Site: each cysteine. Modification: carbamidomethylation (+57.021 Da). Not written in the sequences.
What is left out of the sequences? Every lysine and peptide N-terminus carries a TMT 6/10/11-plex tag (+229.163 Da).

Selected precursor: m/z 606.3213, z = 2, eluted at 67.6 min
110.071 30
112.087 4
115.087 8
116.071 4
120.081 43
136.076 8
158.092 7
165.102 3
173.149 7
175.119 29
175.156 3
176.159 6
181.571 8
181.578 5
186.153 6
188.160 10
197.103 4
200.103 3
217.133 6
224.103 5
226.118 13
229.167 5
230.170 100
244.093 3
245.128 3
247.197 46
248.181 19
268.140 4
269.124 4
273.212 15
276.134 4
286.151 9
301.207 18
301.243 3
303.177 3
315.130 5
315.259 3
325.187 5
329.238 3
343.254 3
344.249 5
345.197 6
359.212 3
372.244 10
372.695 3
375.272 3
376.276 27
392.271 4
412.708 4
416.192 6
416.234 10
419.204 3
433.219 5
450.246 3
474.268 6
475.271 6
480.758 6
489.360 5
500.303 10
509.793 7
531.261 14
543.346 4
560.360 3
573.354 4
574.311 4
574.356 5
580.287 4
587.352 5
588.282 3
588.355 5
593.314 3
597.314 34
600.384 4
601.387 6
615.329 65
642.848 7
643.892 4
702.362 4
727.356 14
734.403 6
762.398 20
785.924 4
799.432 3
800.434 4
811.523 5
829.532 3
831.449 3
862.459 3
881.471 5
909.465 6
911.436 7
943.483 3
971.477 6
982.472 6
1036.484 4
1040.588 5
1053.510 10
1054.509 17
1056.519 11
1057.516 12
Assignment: AAQDFFQR (99%)
Mass error: -1.4 ppm
Termini: one end was not made by the enzyme
Order not fixed by the main ion series: none
Identified fragments: 230.170: intact tag | 615.329: b4 | 120.081: Imm-F | 597.314: y4 | 175.119: y1 | 762.398: b5 | 301.207: b1 | 273.212: a1 | 500.303: b3 | 372.244: b2 | 286.151: y2-NH3 | 158.092: y1-NH3 | 911.436: y7 | 734.403: a5 | 909.465: b6 | 315.130: int. AQD | 344.249: a2 | 881.471: a6 | 433.219: y3-NH3 | 112.087: Imm-R-NH3 | 580.287: y4-NH3 | 303.177: y2 | 450.246: y3

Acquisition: Origin (species): Mus musculus. Sample conditions: strain: C57BL/6J background; material: hippocampus; time: postnatal day 20; extract: total proteome (phospho-enrichment flow-through), high-pH reversed-phase fraction; tmt mix: 5 control and 5 Ndr1/2 double knockout hippocampi; fraction: high-pH fraction 4. Enzyme: trypsin. The fragmentation method was HCD, and the measurements were made on Orbitrap Eclipse.